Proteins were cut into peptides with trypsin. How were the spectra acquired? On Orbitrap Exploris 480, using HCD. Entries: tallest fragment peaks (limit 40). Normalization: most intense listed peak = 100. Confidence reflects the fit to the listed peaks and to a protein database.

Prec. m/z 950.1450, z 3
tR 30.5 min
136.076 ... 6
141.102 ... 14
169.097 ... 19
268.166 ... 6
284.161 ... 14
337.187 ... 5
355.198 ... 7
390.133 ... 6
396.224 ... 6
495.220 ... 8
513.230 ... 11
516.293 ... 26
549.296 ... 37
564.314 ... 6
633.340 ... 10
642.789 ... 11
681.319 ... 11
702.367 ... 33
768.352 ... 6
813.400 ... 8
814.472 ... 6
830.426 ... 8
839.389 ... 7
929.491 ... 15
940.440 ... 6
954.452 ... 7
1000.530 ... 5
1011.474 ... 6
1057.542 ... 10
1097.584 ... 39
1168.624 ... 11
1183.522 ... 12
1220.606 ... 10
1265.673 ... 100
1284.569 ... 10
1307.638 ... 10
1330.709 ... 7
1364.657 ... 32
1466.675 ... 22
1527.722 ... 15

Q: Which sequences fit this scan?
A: [Gln->pyro-Glu]-QKGDTPASATAGDTLSVPAPAVQPEESLK
Reliability: 99%

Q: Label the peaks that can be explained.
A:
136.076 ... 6 ?
141.102 ... 14 int. PA-CO
169.097 ... 19 int. PA
268.166 ... 6 int. VPA
284.161 ... 14 int. SVP
337.187 ... 5 int. PAPA
355.198 ... 7 int. SVPA
390.133 ... 6 ?
396.224 ... 6 int. PAVQ
495.220 ... 8 b5-H2O
513.230 ... 11 b5
516.293 ... 26 ?
549.296 ... 37 y10++
564.314 ... 6 int. PAPAVQ
633.340 ... 10 y12++
642.789 ... 11 b14++
681.319 ... 11 b7
702.367 ... 33 y6
768.352 ... 6 b8
813.400 ... 8 y7-NH3
814.472 ... 6 ?
830.426 ... 8 y7
839.389 ... 7 b9
929.491 ... 15 y8
940.440 ... 6 b10
954.452 ... 7 ?
1000.530 ... 5 y9
1011.474 ... 6 b11
1057.542 ... 10 ?
1097.584 ... 39 y10
1168.624 ... 11 y11
1183.522 ... 12 b13
1220.606 ... 10 ?
1265.673 ... 100 y12
1284.569 ... 10 b14
1307.638 ... 10 ?
1330.709 ... 7 ?
1364.657 ... 32 ?
1466.675 ... 22 b16-H2O
1527.722 ... 15 ?